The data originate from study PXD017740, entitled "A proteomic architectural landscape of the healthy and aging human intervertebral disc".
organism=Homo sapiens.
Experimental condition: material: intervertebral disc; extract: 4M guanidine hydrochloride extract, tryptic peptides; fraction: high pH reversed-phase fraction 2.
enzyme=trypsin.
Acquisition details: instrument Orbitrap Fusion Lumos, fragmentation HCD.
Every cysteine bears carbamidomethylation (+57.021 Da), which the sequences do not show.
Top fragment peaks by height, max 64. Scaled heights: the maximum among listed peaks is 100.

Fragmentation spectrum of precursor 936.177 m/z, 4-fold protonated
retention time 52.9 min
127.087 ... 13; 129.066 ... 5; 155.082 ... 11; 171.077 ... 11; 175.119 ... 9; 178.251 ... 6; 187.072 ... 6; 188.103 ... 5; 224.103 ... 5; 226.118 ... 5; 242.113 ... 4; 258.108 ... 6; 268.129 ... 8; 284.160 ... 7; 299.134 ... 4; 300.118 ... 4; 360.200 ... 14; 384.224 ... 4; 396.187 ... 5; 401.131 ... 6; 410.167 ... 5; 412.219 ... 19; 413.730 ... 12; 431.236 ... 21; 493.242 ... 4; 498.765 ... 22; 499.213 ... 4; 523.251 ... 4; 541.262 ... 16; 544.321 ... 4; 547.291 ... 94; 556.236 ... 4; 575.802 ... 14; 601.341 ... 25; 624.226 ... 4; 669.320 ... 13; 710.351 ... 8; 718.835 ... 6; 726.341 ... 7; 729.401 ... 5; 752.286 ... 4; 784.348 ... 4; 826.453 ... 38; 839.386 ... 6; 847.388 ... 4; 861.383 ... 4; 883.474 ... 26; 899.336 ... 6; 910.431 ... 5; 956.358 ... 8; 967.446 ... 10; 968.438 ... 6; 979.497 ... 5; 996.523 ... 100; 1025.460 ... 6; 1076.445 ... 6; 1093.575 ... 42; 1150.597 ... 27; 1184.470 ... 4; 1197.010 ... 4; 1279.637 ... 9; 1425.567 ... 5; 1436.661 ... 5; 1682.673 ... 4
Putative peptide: AGEP(ox)GLQGP(ox)AGP(ox)P(ox)GEKGEP(ox)GDDGPSGAEGPP(ox)GPQGLAGQR 65%
Peak annotations:
- 127.087: int GP-28
- 129.066: b2
- 155.082: int GP
- 171.077: int P(ox)G
- 175.119: y1
- 187.072: int GE
- 226.118: int PQ
- 242.113: int GP(ox)A
- 258.108: b3
- 268.129: int GPP(ox)
- 284.160: int P(ox)GL
- 299.134: int QGP(ox)
- 300.118: int GEP(ox)
- 360.200: y3
- 396.187: int P(ox)GPQ
- 401.131: int P(ox)GDD
- 410.167: b5-18
- 412.219: int P(ox)GLQ
- 413.730: y8^2+
- 431.236: y4
- 493.242: int PP(ox)GPQ
- 498.765: y10^2+
- 499.213: int PSGAEG
- 523.251: b6-18
- 541.262: b6
- 544.321: y5
- 547.291: y11^2+
- 575.802: y12^2+
- 601.341: y6
- 669.320: b7
- 726.341: b8
- 729.401: y7
- 826.453: y8
- 839.386: b9
- 847.388: b18^2+
- 883.474: y9
- 910.431: b10
- 967.446: b11
- 968.438: y21^2+
- 979.497: y10-17
- 996.523: y10
- 1093.575: y11
- 1150.597: y12
- 1279.637: y13